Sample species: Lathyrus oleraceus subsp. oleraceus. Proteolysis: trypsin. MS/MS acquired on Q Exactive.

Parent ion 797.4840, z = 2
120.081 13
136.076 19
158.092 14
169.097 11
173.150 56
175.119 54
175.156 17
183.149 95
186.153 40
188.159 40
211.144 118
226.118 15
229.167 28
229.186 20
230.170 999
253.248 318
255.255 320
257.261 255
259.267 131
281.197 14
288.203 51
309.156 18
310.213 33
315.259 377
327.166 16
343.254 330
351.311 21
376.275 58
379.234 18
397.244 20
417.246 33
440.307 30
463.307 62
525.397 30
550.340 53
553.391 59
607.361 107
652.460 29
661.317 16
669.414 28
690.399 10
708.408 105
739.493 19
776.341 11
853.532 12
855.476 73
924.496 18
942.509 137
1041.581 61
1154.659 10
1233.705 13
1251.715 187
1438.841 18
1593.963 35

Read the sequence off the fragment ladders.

The precursor m/z of 797.4840 at charge 2+ translates to a neutral mass of 1592.953 Da.

y-ion ladder, read starting at the C-terminus, from H2O plus a proton (19.018):
y1 376.275: +357.257 = K(+229.16)
y2 463.307: +87.032 = S
y3 550.340: +87.033 = S
y4 607.361: +57.021 = G
y5 708.408: +101.047 = T
y6 855.476: +147.068 = F
y7 942.509: +87.033 = S
y8 1041.581: +99.072 = V
y9 1154.659: +113.078 = L/I
y10 1251.715: +97.056 = P
Delta (MH+ - last y): 342.25 = L/I with the terminal +229.16

Series: b; read from: N-terminus; start: a proton (1.007):
b1 343.254: +342.247 = L/I with the terminal +229.16
b2 440.307: +97.053 = P
b3 553.391: +113.084 = L/I
b4 652.460: +99.069 = V
b5 739.493: +87.033 = S

The peptide (tmt)-IPLVSFTGSSK(tmt) is the match, with a theoretical mass of 1592.954 Da. The masses do not tell L from I, so that choice is not read from the ladders.

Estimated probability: 0.99
Fragment ions:
- y1, 376.275
- y2, 463.307
- y3, 550.340
- y4, 607.361
- y5, 708.408
- y6, 855.476
- y7, 942.509
- y8, 1041.581
- y9, 1154.659
- y10, 1251.715
- b1, 343.254
- b2, 440.307
- b3, 553.391
- b4, 652.460
- b5, 739.493
- y5-H2O, 690.399
- y7-H2O, 924.496
- y10-H2O, 1233.705
- a1, 315.259
- a3, 525.397
- parent, 1593.963
- int. PLV, 310.213
- int. PLVS, 397.244
- Imm-F, 120.081
- whole tag, 230.170
Probably co-isolated: (tmt)-LPAGTIAYLVNRDDEDELR/3 at m/z 797.09, with y1 175.119, y2 288.203, y3 417.246, y5 661.317, b5 669.414, y6 776.341, b7 853.532